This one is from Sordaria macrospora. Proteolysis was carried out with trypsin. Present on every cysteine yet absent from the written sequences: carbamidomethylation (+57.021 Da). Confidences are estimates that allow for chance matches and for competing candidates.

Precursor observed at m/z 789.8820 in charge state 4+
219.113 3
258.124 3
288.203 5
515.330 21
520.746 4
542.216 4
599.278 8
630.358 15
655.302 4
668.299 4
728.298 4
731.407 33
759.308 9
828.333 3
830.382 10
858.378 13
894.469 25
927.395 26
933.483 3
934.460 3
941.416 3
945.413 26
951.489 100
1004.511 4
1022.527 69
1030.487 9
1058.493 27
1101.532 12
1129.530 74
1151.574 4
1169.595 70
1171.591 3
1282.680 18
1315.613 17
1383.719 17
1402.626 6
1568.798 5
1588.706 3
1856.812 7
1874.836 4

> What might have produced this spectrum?
SREPECVSLAWSADGQTLFAGYTDNIIR - 99%

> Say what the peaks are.
288.203: y2
515.330: y4
630.358: y5
731.407: y6
894.469: y7
951.489: y8
1022.527: y9
1169.595: y10
1282.680: y11
1383.719: y12
1568.798: y14
599.278: b5
759.308: b6
858.378: b7
945.413: b8
1058.493: b9
1129.530: b10
1315.613: b11
1588.706: b14
1874.836: b17
933.483: y8-18
934.460: y8-17
1004.511: y9-18
1151.574: y10-18
927.395: b8-18
520.746: b9-18^2+
1856.812: b17-18
830.382: a7
1101.532: a10
219.113: int FA
258.124: int AW

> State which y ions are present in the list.
y2, y4, y5, y6, y7, y8, y9, y10, y11, y12 and y14.

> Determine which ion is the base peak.
m/z 951.489 is y8: the last 8 residues (GYTDNIIR), charge 1+.